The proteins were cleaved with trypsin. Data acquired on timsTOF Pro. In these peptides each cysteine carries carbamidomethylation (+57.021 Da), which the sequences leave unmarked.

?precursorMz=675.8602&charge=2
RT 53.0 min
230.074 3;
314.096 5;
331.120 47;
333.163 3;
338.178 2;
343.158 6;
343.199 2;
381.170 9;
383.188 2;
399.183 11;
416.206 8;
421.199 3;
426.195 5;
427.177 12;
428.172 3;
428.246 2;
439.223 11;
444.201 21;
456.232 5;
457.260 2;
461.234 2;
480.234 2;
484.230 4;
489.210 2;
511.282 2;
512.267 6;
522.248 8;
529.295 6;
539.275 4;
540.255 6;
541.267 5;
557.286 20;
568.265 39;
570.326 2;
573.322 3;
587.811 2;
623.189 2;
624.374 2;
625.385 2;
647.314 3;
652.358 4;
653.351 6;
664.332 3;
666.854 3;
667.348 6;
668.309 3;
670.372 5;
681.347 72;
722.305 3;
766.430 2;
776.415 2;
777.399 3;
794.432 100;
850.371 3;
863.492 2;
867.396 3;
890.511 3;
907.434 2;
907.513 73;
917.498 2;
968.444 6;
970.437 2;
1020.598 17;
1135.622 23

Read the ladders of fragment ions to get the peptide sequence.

Since the precursor at m/z 675.8602 has charge 2+, its neutral mass is 1349.706 Da.

The y series goes from the C-terminus, and its starting value is water plus a proton (19.018):
y2 338.178: +319.160 = possibly R + Y
y3 439.223: +101.045 = T
y4 568.265: +129.042 = E
y5 681.347: +113.082 = L/I
y6 794.432: +113.085 = L/I
y7 907.513: +113.081 = L/I
y8 1020.598: +113.085 = L/I
y9 1135.622: +115.024 = D
Taking the last y ion from MH+ leaves 215.09 = possibly N + T, or Q + S

b series, read from the N-terminus, starting from a proton (1.007):
b ion 331.120: +330.113 = an unresolved gap
b ion 444.201: +113.081 = L/I
b ion 557.286: +113.085 = L/I
b ion 670.372: +113.086 = L/I

That gives <gap 215.09>DLLLLET<gap 319.160>; these steps do not settle the rest. Leu and Ile weigh the same, so both are written L.

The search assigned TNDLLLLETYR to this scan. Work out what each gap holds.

The gap of 215.09 is TN, calculated 215.091.
The gap of 319.160 is YR, calculated 319.164.
The peptide's calculated mass is 1349.719 Da.

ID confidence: high
Identified fragments: [(230.074, "internal ND"), (314.096, "b3-NH3+"), (331.120, "b3+"), (338.178, "y2+"), (343.158, "internal NDL"), (416.206, "a4+"), (426.195, "b4-H2O+"), (427.177, "b4-NH3+"), (439.223, "y3+"), (444.201, "b4+"), (457.260, "internal LLET"), (529.295, "a5+"), (539.275, "b5-H2O+"), (540.255, "b5-NH3+"), (557.286, "b5+"), (568.265, "y4+"), (652.358, "b6-H2O+"), (666.854, "parent-H2O++"), (667.348, "parent-NH3++"), (670.372, "b6+"), (681.347, "y5+"), (766.430, "b7-NH3+"), (776.415, "y6-H2O+"), (777.399, "y6-NH3+"), (794.432, "y6+"), (907.513, "y7+"), (1020.598, "y8+"), (1135.622, "y9+")]